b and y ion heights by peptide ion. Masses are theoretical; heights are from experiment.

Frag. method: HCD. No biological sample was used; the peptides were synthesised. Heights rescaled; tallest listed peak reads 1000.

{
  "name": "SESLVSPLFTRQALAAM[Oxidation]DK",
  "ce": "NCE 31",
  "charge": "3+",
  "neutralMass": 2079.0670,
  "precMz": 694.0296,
  "peak_list": [[147.113, 81, "y1"], [217.082, 616, "b2"], [262.140, 122, "y2"], [304.114, 436, "b3"], [409.175, 84, "y3"], [417.198, 91, "b4"], [480.212, 106, "y4"], [516.266, 42, "b5"], [551.249, 113, "y5"], [560.793, 22, "y10^2"], [603.298, 11, "b6"], [634.327, 59, "y11^2"], [664.333, 40, "y6"], [690.869, 21, "y12^2"], [735.371, 18, "y7"], [739.395, 526, "y13^2"], [782.911, 1000, "y14^2"], [800.938, 322, "b15^2"], [832.445, 677, "y15^2"], [888.987, 139, "y16^2"], [932.503, 462, "y17^2"], [1120.578, 15, "y10"]]
}

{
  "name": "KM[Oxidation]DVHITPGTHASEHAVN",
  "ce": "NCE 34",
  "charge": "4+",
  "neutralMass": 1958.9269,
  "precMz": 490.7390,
  "peak_list": [[133.061, 1000, "y1"], [232.129, 317, "y2"], [276.138, 27, "b2"], [314.150, 573, "b5^2"], [370.692, 195, "b6^2"], [391.165, 313, "b3"], [411.873, 84, "b11^3"], [421.215, 549, "b7^2"], [432.702, 31, "y8^2"], [435.552, 48, "b12^3"], [440.225, 64, "y4"], [464.563, 42, "b13^3"], [490.233, 182, "b4"], [490.908, 98, "y14^3"], [498.253, 99, "b9^2"], [507.577, 376, "b14^3"], [511.736, 33, "y10^2"], [523.930, 37, "y15^3"], [548.776, 90, "b10^2"], [553.263, 688, "b15^3"], [560.263, 277, "y11^2"], [576.942, 159, "b16^3"], [610.786, 106, "y12^2"], [611.285, 120, "y17^3"], [617.306, 75, "b11^2"], [627.292, 539, "b5"], [652.824, 80, "b12^2"], [656.300, 91, "y6"], [667.328, 31, "y13^2"], [696.340, 40, "b13^2"], [727.337, 114, "y7"], [740.376, 90, "b6"], [760.862, 365, "b14^2"], [829.391, 69, "b15^2"], [841.424, 142, "b7"], [864.396, 36, "y8"]]
}

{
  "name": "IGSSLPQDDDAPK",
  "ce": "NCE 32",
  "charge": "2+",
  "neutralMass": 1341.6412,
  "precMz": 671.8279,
  "peak_list": [[147.113, 12, "y1"], [171.113, 101, "b2"], [244.166, 98, "y2"], [258.145, 59, "b3"], [315.203, 70, "y3"], [345.177, 160, "b4"], [394.675, 2, "y7^2"], [443.201, 250, "y8^2"], [458.261, 40, "b5"], [499.743, 25, "y9^2"], [545.257, 51, "y5"], [555.314, 1, "b6"], [660.284, 57, "y6"], [683.372, 1, "b7"], [788.342, 36, "y7"], [885.395, 1000, "y8"], [998.479, 54, "y9"], [1028.453, 1, "b10"], [1085.511, 39, "y10"], [1172.543, 27, "y11"], [1229.564, 67, "y12"]]
}

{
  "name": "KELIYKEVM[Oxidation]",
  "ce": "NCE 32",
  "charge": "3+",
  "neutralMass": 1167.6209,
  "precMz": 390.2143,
  "peak_list": [[166.053, 1000, "y1"], [258.145, 241, "b2"], [265.122, 173, "y2"], [371.229, 817, "b3"], [452.761, 78, "b7^2"], [484.313, 233, "b4"], [522.259, 326, "y4"], [647.376, 334, "b5"], [685.323, 271, "y5"], [904.514, 58, "b7"]]
}

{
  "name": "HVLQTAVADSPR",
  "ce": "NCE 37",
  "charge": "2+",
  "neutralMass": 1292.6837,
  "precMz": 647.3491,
  "peak_list": [[175.119, 62, "y1"], [237.135, 695, "b2"], [272.172, 69, "y2"], [350.219, 88, "b3"], [359.204, 471, "y3"], [474.231, 30, "y4"], [478.277, 43, "b4"], [545.268, 61, "y5"], [579.325, 15, "b5"], [644.336, 72, "y6"], [650.362, 23, "b6"], [715.373, 122, "y7"], [749.430, 16, "b7"], [816.421, 252, "y8"], [935.495, 16, "b9"], [944.480, 247, "y9"], [1022.527, 30, "b10"], [1057.564, 1000, "y10"], [1156.632, 200, "y11"]]
}

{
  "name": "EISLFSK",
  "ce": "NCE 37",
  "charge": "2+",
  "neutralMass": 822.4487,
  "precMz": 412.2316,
  "peak_list": [[147.113, 446, "y1"], [234.145, 1000, "y2"], [243.134, 20, "b2"], [247.652, 4, "y4^2"], [381.213, 756, "y3"], [494.297, 102, "y4"], [581.329, 338, "y5"], [694.413, 8, "y6"]]
}

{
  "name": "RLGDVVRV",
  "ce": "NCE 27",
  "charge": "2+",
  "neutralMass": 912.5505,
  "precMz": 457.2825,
  "peak_list": [[118.086, 125, "y1"], [270.192, 16, "b2"], [274.187, 30, "y2"], [320.692, 20, "b6^2"], [327.214, 21, "b3"], [373.256, 146, "y3"], [398.743, 492, "b7^2"], [442.241, 1000, "b4"], [472.324, 916, "y4"], [541.309, 334, "b5"], [640.378, 328, "b6"], [644.373, 130, "y6"], [757.457, 218, "y7"]]
}

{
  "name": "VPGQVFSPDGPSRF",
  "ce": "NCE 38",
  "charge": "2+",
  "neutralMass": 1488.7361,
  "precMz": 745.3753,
  "peak_list": [[166.086, 7, "y1"], [197.128, 62, "b2"], [254.150, 40, "b3"], [322.187, 17, "y2"], [382.208, 309, "b4"], [388.190, 23, "y7^2"], [409.219, 5, "y3"], [431.706, 4, "y8^2"], [481.277, 32, "b5"], [506.272, 34, "y4"], [563.294, 1000, "y5"], [678.321, 37, "y6"], [695.841, 19, "y13^2"], [775.373, 261, "y7"], [862.405, 317, "y8"], [927.457, 4, "b9"], [1009.474, 424, "y9"], [1108.542, 182, "y10"], [1236.601, 22, "y11"], [1293.622, 165, "y12"], [1390.675, 26, "y13"]]
}

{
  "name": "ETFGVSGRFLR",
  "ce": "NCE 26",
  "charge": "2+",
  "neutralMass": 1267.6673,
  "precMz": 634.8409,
  "peak_list": [[175.119, 559, "y1"], [231.098, 64, "b2"], [435.187, 49, "b4"], [435.271, 75, "y3"], [446.262, 71, "y8^2"], [519.796, 157, "y9^2"], [570.320, 1000, "y10^2"], [735.426, 81, "y6"], [1094.563, 448, "b10"]]
}

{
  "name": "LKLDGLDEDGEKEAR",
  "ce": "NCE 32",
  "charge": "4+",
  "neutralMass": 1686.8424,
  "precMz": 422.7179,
  "peak_list": [[175.119, 142, "y1"], [235.652, 10, "b4^2"], [242.186, 71, "b2"], [246.156, 490, "y2"], [252.150, 67, "y4^2"], [264.163, 11, "b5^2"], [316.672, 13, "y5^2"], [345.182, 515, "y6^2"], [355.270, 28, "b3"], [375.199, 349, "y3"], [378.219, 8, "b7^2"], [387.851, 5, "y10^3"], [402.696, 481, "y7^2"], [467.217, 294, "y8^2"], [470.297, 26, "b4"], [503.294, 363, "y4"], [524.731, 1000, "y9^2"], [525.593, 61, "y14^3"], [527.319, 221, "b5"], [581.273, 33, "y10^2"], [609.784, 81, "y11^2"], [632.336, 77, "y5"], [640.403, 20, "b6"], [667.297, 68, "y12^2"], [689.358, 306, "y6"], [723.839, 32, "y13^2"], [755.430, 10, "b7"], [804.385, 264, "y7"], [933.427, 31, "y8"], [1048.454, 47, "y9"]]
}

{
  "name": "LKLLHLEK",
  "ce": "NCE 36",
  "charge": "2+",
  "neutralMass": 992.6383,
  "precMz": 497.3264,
  "peak_list": [[147.113, 265, "y1"], [242.186, 246, "b2"], [276.155, 154, "y2"], [303.210, 12, "b5^2"], [355.270, 203, "b3"], [376.737, 11, "y6^2"], [389.239, 319, "y3"], [440.784, 192, "y7^2"], [468.354, 29, "b4"], [526.298, 575, "y4"], [605.413, 165, "b5"], [639.382, 445, "y5"], [718.497, 28, "b6"], [752.466, 1000, "y6"], [847.540, 11, "b7"], [880.561, 193, "y7"]]
}

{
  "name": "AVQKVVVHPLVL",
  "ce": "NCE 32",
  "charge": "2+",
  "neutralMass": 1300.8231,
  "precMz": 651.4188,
  "peak_list": [[132.102, 36, "y1"], [171.113, 224, "b2"], [231.170, 167, "y2"], [299.171, 250, "b3"], [344.254, 24, "y3"], [427.266, 70, "b4"], [431.269, 624, "b8^2"], [441.307, 577, "y4"], [479.795, 269, "b9^2"], [502.337, 24, "y9^2"], [526.335, 253, "b5"], [536.337, 1000, "b10^2"], [566.366, 116, "y10^2"], [578.366, 185, "y5"], [585.872, 709, "b11^2"], [615.900, 49, "y11^2"], [625.403, 153, "b6"], [677.434, 93, "y6"], [724.472, 251, "b7"], [776.503, 223, "y7"], [861.531, 991, "b8"], [875.571, 398, "y8"], [1003.666, 320, "y9"], [1071.667, 29, "b10"], [1131.725, 119, "y10"]]
}